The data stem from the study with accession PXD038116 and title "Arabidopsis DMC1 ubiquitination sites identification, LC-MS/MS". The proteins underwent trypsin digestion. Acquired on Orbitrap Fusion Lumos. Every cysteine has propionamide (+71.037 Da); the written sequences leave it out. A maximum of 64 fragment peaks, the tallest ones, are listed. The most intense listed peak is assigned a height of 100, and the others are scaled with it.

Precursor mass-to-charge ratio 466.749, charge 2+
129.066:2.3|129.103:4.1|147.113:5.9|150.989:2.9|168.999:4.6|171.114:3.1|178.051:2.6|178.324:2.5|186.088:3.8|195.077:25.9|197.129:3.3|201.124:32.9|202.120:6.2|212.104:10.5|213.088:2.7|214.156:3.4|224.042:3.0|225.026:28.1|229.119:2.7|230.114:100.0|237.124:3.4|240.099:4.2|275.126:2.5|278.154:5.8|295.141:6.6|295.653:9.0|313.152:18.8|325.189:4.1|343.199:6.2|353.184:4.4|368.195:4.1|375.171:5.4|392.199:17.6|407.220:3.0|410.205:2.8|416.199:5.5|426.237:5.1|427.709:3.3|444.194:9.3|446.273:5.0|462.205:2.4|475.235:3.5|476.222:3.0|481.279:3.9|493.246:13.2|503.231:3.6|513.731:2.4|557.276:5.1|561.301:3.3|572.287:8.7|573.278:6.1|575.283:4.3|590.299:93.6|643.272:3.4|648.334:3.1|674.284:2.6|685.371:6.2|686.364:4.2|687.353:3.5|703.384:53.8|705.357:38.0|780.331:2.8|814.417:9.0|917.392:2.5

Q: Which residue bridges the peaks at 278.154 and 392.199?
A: Here the gap is 114.045, a match for asparagine (N) with its residue mass of 114.043.

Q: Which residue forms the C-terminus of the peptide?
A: K, that is, lysine.

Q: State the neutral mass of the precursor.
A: Computed: 931.483 Da. Method: (m/z − 1.00728) × 2.

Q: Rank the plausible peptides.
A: {"TQLPTNMK": "confident"}

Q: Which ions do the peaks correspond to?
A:
| m/z | ion |
|---|---|
| 129.103 | y1-18 |
| 147.113 | y1 |
| 202.120 | a2 |
| 212.104 | b2-18 |
| 213.088 | b2-17 |
| 230.114 | b2 |
| 278.154 | y2 |
| 295.141 | internal-PTN-18 |
| 295.653 | y5(2+) |
| 313.152 | internal-PTN |
| 325.189 | b3-18 |
| 343.199 | b3 |
| 375.171 | y3-17 |
| 392.199 | y3 |
| 407.220 | y7-18(2+) |
| 426.237 | internal-LPTN |
| 444.194 | internal-PTNM |
| 475.235 | y4-18 |
| 476.222 | y4-17 |
| 493.246 | y4 |
| 572.287 | y5-18 |
| 573.278 | y5-17 |
| 590.299 | y5 |
| 685.371 | y6-18 |
| 703.384 | y6 |
| 814.417 | y7-17 |

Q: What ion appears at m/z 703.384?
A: m/z 703.384 is identified as y6, representing the last 6 residues (LPTNMK), charge 1+.

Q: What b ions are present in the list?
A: b2 and b3.

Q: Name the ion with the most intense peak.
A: mz=230.114; ion=b2; description=the first 2 residues (TQ), charge 1+

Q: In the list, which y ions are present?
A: y1, y2, y3, y4, y5 and y6.